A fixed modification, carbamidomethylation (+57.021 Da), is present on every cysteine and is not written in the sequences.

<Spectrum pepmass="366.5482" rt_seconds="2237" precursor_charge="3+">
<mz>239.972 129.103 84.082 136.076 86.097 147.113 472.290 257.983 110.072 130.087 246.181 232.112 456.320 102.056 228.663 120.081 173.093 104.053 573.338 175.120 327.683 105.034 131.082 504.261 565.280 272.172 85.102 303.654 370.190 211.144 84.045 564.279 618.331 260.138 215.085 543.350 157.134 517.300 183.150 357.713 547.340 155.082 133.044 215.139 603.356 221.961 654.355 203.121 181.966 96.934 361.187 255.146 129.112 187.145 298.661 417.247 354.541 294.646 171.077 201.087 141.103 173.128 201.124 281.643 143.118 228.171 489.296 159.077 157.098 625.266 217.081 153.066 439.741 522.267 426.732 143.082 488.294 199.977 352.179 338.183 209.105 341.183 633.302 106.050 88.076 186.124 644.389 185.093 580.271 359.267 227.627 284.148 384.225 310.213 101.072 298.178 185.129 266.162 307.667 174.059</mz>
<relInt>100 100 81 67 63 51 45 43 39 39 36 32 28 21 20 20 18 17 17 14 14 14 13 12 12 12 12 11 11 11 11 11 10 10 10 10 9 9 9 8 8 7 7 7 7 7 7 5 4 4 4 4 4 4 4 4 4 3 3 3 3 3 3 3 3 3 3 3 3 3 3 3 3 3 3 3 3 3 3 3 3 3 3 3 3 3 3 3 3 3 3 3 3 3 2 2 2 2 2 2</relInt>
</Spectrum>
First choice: HKTSTSPIVK [99%]
Molecular formula: C48H84N14O15
Error: -1.2 ppm
Intensity explained: 39%
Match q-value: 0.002
Measured neutral mass: 1096.623 Da
Order not fixed by the main ion series: H1-K2, T3-S4
Peak labels: K-NH3 immonium = 84.082 | L/I immonium = 86.097 | H immonium = 110.072 | y1-H2O = 129.103 | y1-NH3 = 130.087 | y1 = 147.113 | b4 2+ = 227.627 | y2-H2O = 228.171 | y4 2+ = 228.663 | y2 = 246.181 | b2 = 266.162 | int. SPI = 298.178 | int. PIV = 310.213 | y3 = 359.267 | b7-H2O 2+ = 361.187 | b7 2+ = 370.190 | b8 2+ = 426.732 | y4 = 456.320 | y5 = 543.350

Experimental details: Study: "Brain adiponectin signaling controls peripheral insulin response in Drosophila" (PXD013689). Sampled organism(s): Drosophila melanogaster. Sample details: material: whole larvae lysate; extract: anti-Myc immunoprecipitation. The protease used was trypsin. The instrument used was Q Exactive.